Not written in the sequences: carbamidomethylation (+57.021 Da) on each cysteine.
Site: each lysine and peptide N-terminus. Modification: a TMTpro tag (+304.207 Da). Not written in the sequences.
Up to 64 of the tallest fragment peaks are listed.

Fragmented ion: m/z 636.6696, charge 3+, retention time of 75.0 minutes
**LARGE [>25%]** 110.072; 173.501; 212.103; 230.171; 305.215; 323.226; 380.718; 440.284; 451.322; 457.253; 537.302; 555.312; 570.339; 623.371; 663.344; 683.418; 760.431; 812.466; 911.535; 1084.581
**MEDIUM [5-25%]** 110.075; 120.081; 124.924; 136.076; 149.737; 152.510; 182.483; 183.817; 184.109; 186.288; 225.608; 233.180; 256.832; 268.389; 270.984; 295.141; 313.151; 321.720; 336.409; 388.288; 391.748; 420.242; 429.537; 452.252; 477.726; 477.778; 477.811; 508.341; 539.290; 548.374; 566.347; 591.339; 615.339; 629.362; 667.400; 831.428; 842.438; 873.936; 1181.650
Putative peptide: DGWPAM[+15.9949]GIHGDK (confidence 99%)
Formula: C72[13C]14H132N18[15N]4O24S
Calculated monoisotopic mass: 1906.9857 Da
Bond coverage: 7 of 11
Protein match: Probable ATP-dependent RNA helicase DDX5 (Ddx5, Q61656)
Position in protein: 364-375
Organism: Mus musculus
Residues whose order the peaks leave open: G2-W3, P4-A5, M6-I8
Fragment ions: y1 +K 451.322 | y2 +D 566.347 | y3 +G 623.371 | y4 +H 760.431 | y4++ 380.718 | y7++ +M[+15.9949]GI 539.290 | b1 +D 420.242 | b3 +GW 663.344 | b5 +PA 831.428 | y6-NH3++ 457.253 | b8-CH4SO 1084.581 | parent-CH4SO+++ 615.339 | imm. H 110.072 | tag ion 305.215

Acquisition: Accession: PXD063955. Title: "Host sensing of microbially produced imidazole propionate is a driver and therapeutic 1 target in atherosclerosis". Sample source (organism): Mus musculus. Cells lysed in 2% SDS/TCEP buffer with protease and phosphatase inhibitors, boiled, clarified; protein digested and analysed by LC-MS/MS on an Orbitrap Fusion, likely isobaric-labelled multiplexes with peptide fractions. Peptides were generated by digestion with trypsin. Instrument: Orbitrap Fusion (fragmentation by HCD).